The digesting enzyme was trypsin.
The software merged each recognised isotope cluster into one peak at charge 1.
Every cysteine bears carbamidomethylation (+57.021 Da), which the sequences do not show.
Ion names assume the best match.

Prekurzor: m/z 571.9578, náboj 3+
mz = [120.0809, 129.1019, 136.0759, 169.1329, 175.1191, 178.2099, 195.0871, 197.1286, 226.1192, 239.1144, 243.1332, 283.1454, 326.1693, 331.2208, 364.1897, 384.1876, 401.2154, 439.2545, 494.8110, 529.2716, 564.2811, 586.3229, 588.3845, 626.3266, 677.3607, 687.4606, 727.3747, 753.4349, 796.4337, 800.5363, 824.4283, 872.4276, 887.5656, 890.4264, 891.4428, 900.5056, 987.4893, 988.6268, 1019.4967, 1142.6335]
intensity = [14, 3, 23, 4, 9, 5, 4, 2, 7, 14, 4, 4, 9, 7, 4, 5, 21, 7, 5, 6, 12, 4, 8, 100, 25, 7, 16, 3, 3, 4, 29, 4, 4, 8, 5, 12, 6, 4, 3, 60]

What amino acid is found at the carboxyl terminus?
The residue is arginine (R).

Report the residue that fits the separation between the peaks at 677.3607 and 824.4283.
Observed difference: 147.0676. Matching residue: phenylalanine (F). Residue mass: 147.0684.

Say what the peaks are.
immonium F 120.0809
immonium Y 136.0759
internal PV-CO 169.1329
y1 175.1191
internal PV 197.1286
internal PQ 226.1192
b2 239.1144
internal EI 243.1332
internal PVE 326.1693
y6^2+ 364.1897
y3-NH3 384.1876
y3 401.2154
internal PVEI 439.2545
y4 529.2716
b5 564.2811
internal PVEIF 586.3229
y5 626.3266
b6 677.3607
y6 727.3747
a7 796.4337
b7 824.4283
y7-H2O 872.4276
y7 890.4264
b8 987.4893
y8-H2O 1019.4967

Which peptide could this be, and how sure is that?
1. THPVEIFYTPQPER, probability 99%

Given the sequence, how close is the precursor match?
From the calculated m/z, 571.9580, an error of -0.4 ppm follows.

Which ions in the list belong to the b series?
b2, b5, b6, b7 and b8.

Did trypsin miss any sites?
Missed sites: 0.

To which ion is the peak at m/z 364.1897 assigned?
At m/z 364.1897: y6^2+, corresponding to the last 6 residues (TPQPER), charge 2+.